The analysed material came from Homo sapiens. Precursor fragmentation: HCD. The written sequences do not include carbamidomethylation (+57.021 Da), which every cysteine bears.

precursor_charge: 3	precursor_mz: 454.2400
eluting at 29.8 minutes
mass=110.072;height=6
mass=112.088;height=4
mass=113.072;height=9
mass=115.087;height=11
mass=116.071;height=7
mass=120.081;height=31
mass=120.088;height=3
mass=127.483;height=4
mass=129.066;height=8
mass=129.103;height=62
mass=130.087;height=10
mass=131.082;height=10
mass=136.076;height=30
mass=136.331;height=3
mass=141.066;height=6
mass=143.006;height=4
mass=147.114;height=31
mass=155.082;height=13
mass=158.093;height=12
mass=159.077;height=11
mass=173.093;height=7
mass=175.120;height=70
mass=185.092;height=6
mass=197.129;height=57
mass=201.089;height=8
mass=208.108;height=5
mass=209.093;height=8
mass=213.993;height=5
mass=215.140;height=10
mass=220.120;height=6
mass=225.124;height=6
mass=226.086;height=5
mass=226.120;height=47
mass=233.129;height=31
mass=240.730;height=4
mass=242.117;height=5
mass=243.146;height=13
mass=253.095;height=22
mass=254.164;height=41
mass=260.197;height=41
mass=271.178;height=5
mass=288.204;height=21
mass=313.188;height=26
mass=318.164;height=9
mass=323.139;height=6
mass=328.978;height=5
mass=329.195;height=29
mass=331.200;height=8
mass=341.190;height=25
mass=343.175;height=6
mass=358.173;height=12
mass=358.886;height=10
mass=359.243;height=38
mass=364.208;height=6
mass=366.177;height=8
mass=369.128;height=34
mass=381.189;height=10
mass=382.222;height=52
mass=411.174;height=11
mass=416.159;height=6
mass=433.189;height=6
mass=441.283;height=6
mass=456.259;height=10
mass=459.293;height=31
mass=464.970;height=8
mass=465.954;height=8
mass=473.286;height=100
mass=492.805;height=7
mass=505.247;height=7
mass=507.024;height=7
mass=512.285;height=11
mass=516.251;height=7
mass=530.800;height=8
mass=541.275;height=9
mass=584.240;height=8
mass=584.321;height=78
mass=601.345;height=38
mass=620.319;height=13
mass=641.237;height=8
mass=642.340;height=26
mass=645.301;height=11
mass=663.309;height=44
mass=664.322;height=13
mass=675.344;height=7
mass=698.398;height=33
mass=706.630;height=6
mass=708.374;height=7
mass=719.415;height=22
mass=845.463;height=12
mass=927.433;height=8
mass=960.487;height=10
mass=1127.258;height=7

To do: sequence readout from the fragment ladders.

The 3+ precursor at m/z 454.2400 corresponds to a neutral mass of 1359.698 Da.

In the y series, reading runs from the C-terminus and begins at water plus a proton (19.018):
y1 175.120: +156.102 = R
y2 288.204: +113.084 = L/I
y3 359.243: +71.039 = A
y4 473.286: +114.043 = N
y5 601.345: +128.059 = Q
y6 698.398: +97.053 = P
y7 845.463: +147.065 = F
y8 960.487: +115.024 = D
Gap from the last y ion to MH+: 400.22 = an unassigned stretch

The b series is read from the N-terminus and starts from a proton (1.007):
b2 159.077: +158.070 = maybe A + S, or G + T; order not shown
b? 663.309: +504.232 = an unassigned stretch

Joining the ladders at b 159.077 and y 960.487: 242.15 = maybe K + N; order not shown

The steps fix [158.070 Da][242.15 Da]DFPQNALR, where a mass stands for residues that they leave open. Any L could be I.

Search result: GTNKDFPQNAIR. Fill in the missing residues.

158.070: GT, 158.069 by calculation
242.15: NK, 242.138 by calculation
Calculated mass 1359.690 Da; observed 1359.698 Da.

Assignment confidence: confident, 99%
Annotation:
| m/z | ion |
|---|---|
| 175.120 | y1 |
| 288.204 | y2 |
| 359.243 | y3 |
| 473.286 | y4 |
| 601.345 | y5 |
| 698.398 | y6 |
| 845.463 | y7 |
| 960.487 | y8 |
| 159.077 | b2 |
| 663.309 | b6 |
| 158.093 | y1-NH3 |
| 271.178 | y2-NH3 |
| 456.259 | y4-NH3 |
| 584.321 | y5-NH3 |
| 341.190 | y6-NH3++ |
| 141.066 | b2-H2O |
| 645.301 | b6-H2O |
| 131.082 | a2 |
| 358.173 | NKD internal |
| 505.247 | NKDF internal |
| 112.088 | Imm-R-NH3 |
| 120.081 | Imm-F |